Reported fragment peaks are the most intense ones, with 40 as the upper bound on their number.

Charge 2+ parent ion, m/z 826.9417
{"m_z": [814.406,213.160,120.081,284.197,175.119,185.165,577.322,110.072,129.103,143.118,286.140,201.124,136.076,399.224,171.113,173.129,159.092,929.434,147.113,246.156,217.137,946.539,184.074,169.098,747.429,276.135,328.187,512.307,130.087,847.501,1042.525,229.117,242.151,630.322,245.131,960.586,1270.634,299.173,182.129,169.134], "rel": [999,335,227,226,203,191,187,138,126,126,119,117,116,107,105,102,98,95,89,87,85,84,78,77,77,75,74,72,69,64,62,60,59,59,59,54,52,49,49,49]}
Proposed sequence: VLAVDLLN[Deamidated]PSPASEAR (high)
Molecular formula: C72H121N19O25
Precursor error: -5.6 ppm
Bonds covered: 9 of 15
Protein: Small ribosomal subunit protein eS27 (crp-6, Q7RVN2)
Neutral mass: 1651.869 Da
Order not fixed by the main ion series: V1-L2, D5-L6, P9-S10, P11-E14
Explained peaks: 814.406 y8+ | 213.160 b2+ | 284.197 b3+ | 175.119 y1+ | 185.165 a2+ | 143.118 int(AV-CO) | 286.140 int(AVD) | 201.124 int(DL-CO) | 399.224 int(LAVD) | 171.113 int(AV) | 929.434 y9+ | 246.156 y2+ | 169.098 int(PA) | 328.187 int(VDL) | 1042.525 y10+ | 229.117 int(DL) | 630.322 y6+ | 1270.634 y12+

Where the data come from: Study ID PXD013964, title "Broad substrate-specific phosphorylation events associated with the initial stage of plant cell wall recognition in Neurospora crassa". Derived from Neurospora crassa. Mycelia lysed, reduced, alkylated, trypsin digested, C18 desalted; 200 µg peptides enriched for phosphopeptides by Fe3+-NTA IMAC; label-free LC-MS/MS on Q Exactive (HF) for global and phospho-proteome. Experimental condition: strain: FGSC 2489; genotype: wild type; medium: Vogel's salts, pre-grown on 2% sucrose; treatment: D-galacturonic acid + L-rhamnose; dose: 1 mM each; time: 2 minute. The proteins were cleaved with trypsin.